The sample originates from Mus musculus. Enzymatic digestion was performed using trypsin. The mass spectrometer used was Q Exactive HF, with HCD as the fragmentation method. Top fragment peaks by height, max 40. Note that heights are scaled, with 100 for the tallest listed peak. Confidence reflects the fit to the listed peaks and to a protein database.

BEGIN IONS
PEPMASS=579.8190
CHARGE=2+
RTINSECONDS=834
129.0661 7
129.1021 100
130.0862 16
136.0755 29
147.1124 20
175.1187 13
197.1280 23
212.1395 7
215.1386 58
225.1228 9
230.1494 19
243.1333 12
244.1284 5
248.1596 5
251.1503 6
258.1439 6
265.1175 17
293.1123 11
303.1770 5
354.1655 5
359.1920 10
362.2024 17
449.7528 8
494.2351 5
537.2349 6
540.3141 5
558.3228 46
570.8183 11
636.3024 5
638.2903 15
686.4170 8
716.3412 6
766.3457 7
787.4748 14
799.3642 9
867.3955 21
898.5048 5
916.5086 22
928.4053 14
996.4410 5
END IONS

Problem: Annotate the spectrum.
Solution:
147.1124,y1
362.2024,y3
558.3228,y5
686.4170,y6
916.5086,y8
243.1333,b2
129.1021,y1-H2O
130.0862,y1-NH3
258.1439,y2-NH3
540.3141,y5-H2O
898.5048,y8-H2O
449.7528,y8-H2O++
225.1228,b2-H2O
354.1655,b3-H2O
215.1386,a2
570.8183,p-H2O++
197.1280,int(PV)

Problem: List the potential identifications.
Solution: EIETKPVSQK
Confidence: confident, 99%
Looks chimeric with: TKEYMEQTK, charge 2, m/z 579.28; its peaks: b2 230.1494, y2 248.1596, b3 359.1920, y5 636.3024, y6 799.3642, y7 928.4053